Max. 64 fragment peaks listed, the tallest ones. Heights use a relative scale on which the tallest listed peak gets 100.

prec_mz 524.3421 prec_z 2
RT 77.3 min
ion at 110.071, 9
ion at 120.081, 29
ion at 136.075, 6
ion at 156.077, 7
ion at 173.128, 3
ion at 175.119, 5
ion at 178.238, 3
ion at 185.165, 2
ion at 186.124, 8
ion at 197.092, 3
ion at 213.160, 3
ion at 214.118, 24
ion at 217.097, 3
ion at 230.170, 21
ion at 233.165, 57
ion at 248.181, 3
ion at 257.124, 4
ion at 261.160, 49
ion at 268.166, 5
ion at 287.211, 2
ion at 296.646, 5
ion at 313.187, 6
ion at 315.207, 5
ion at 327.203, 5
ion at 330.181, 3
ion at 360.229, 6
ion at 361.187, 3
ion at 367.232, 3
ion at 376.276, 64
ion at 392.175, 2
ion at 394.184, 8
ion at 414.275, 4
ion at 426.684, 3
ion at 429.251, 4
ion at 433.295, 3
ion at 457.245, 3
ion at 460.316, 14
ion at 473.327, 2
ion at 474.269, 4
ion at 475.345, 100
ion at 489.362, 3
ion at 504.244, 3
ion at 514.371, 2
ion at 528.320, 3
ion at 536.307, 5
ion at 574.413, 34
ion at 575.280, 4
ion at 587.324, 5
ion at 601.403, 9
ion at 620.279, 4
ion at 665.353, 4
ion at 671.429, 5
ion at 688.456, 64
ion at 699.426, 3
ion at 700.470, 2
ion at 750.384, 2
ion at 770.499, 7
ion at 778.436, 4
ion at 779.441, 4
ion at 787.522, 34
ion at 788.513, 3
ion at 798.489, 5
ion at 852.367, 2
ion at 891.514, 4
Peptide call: FLVNVVK[+229.1629]
Confidence in the match: 98%
PTMs: a TMT 6/10/11-plex tag on K7
Formula: C48[13C]4H87N10[15N]O11
Calculated monoisotopic mass: 1046.6691 Da
Error: +0.5 ppm
Intensity explained: 74%
Cleavages seen: 5 of 6
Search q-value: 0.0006
Observed mass: 1046.670 Da
Residues the ladder does not order: F1-L2
Annotation:
120.08 → immonium F
185.17 → internal LV-CO
186.12 → internal VN-CO
213.16 → internal LV
214.12 → internal VN
230.17 → cleaved tag
233.17 → a2
261.16 → b2
313.19 → internal VNV
327.20 → internal LVN
360.23 → b3
376.28 → y1
457.25 → b4-NH3
474.27 → b4
475.35 → y2
574.41 → y3
671.43 → y4-NH3
688.46 → y4
770.50 → y5-NH3
787.52 → y5

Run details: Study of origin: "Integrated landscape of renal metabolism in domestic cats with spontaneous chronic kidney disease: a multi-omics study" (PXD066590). Taxonomy: Felis catus. The sample: material: kidney medulla. Digestion protease: trypsin. Acquired on Orbitrap Fusion Lumos.